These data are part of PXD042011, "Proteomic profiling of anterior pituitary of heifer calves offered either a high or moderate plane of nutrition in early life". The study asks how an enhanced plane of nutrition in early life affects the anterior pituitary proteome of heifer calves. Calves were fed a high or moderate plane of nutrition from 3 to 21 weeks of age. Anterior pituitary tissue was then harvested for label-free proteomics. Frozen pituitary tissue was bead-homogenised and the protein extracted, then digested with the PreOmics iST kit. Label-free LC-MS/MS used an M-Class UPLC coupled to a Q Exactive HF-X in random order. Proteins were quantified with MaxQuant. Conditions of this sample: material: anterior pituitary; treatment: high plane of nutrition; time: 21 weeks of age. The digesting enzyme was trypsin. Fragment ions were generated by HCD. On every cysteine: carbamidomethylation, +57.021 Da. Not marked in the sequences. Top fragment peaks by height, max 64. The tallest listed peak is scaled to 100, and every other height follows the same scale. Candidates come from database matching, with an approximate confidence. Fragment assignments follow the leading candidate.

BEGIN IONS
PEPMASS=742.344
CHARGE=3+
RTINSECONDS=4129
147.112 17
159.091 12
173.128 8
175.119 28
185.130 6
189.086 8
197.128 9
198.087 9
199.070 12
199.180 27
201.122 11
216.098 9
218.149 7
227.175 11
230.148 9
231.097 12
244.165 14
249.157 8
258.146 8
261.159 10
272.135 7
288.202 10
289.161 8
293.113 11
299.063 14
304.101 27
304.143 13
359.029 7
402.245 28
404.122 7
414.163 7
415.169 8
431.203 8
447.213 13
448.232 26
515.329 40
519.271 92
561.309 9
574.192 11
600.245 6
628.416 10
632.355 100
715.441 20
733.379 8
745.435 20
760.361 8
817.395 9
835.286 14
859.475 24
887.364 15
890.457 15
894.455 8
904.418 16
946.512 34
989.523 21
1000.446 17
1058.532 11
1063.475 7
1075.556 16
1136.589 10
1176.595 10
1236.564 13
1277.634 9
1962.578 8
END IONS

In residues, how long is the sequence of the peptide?
The peptide has 19 residues.

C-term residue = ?
The residue is arginine (R).

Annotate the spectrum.
y5+ = 632.355 | y4+ = 519.271 | y8+ = 946.512 | y1+ = 175.119 | internal LL-CO = 199.180 | y3+ = 448.232 | y7+ = 859.475 | y6+ = 745.435 | y9+ = 1075.556 | b7+ = 835.286 | internal TE = 231.097 | b2-H2O+ = 199.070 | y9-NH3+ = 1058.532 | internal LL = 227.175 | b5-H2O+ = 574.192 | y2+ = 288.202 | y10+ = 1176.595 | internal SQ-H2O = 198.087 | internal SQ = 216.098 | y11+ = 1277.634 | y3-NH3+ = 431.203 | a2+ = 189.086 | b4-H2O+ = 414.163 | internal CQD = 404.122 | internal LA = 185.130

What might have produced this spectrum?
ESSQCQDLTTESNLLACIR
Estimated probability: 0.99

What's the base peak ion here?
m/z 632.355 is labelled y5+, which refers to the last 5 residues (LACIR), charge 1+.